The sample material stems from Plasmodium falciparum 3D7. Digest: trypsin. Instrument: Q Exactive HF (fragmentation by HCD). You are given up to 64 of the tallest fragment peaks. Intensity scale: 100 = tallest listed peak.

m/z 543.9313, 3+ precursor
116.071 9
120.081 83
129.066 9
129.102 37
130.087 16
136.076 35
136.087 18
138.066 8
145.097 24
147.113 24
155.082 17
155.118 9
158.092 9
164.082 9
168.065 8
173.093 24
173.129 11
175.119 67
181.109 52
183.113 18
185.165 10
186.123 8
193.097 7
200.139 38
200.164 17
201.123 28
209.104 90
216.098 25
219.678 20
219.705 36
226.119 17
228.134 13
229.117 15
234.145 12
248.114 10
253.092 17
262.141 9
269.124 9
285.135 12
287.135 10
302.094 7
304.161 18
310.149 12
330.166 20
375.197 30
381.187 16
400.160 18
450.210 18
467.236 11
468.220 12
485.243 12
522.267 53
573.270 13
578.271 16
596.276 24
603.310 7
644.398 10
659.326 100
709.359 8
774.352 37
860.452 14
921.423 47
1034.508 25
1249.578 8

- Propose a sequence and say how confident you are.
  HATASQLFDHFAER
Posterior probability: 99%

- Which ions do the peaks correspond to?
  120.081  immonium F
145.097  internal AT-CO
155.082  internal AT-H2O
158.092  y1-NH3
173.093  internal AT
175.119  y1
181.109  a2
209.104  b2
216.098  internal SQ
253.092  internal DH
285.135  internal HF
287.135  y2-NH3
304.161  y2
310.149  b3
330.166  y5²⁺
375.197  y3
381.187  b4
400.160  internal FDH
450.210  b5-H2O
468.220  b5
522.267  y4
573.270  y9-NH3²⁺
578.271  b6-H2O
596.276  b6
659.326  y5
709.359  b7
774.352  y6
921.423  y7
1034.508  y8
1249.578  y10

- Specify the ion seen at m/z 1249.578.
  The ion y10 gives the peak at m/z 1249.578; it corresponds to the last 10 residues (SQLFDHFAER), charge 1+.